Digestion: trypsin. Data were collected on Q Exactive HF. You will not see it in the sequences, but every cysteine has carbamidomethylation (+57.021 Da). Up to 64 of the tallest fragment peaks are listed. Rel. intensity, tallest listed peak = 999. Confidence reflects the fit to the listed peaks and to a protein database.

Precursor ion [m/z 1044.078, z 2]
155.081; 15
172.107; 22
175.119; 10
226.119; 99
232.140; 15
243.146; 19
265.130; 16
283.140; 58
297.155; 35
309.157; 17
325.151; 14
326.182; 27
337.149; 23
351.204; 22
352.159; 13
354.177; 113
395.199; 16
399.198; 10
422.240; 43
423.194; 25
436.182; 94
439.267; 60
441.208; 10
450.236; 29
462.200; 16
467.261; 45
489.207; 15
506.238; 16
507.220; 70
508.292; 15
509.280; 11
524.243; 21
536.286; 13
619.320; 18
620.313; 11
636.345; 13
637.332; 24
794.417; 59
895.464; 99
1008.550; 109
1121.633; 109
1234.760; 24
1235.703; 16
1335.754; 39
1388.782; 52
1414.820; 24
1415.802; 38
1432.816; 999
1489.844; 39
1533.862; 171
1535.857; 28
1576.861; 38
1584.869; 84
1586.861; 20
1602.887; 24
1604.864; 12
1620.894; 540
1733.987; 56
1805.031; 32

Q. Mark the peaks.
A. y1+ +R at 175.119, y2+ +G at 232.140, y3+ +Y at 395.199, y4+ +L at 508.292, y5+ +Q at 636.345, y7+ +GT at 794.417, y8+ +T at 895.464, y9+ +L at 1008.550, y10+ +L at 1121.633, y12+ +TL at 1335.754, y13+ +P at 1432.816, y14+ +T at 1533.862, y15+ +S at 1620.894, y16+ +L at 1733.987, y17+ +A at 1805.031, b2+ +GP at 155.081, b3+ +Q at 283.140, b4+ +A at 354.177, b5+ +L at 467.261, y5-NH3+ at 619.320, y15-H2O+ at 1602.887, b3-H2O+ at 265.130, b4-NH3+ at 337.149, b5-NH3+ at 450.236, b6-H2O+ at 536.286, b7-H2O+ at 637.332, a4+ at 326.182, a5+ at 439.267, internal PQ at 226.119, internal PQA at 297.155

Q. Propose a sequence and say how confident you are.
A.
* GPQALSTPTLLLTGTQLYGR (confidence 99%)

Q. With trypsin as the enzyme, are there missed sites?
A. No missed sites.

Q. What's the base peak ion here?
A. The peak at m/z 1432.816 is assigned to y13+, which represents the last 13 residues (PTLLLTGTQLYGR), charge 1+.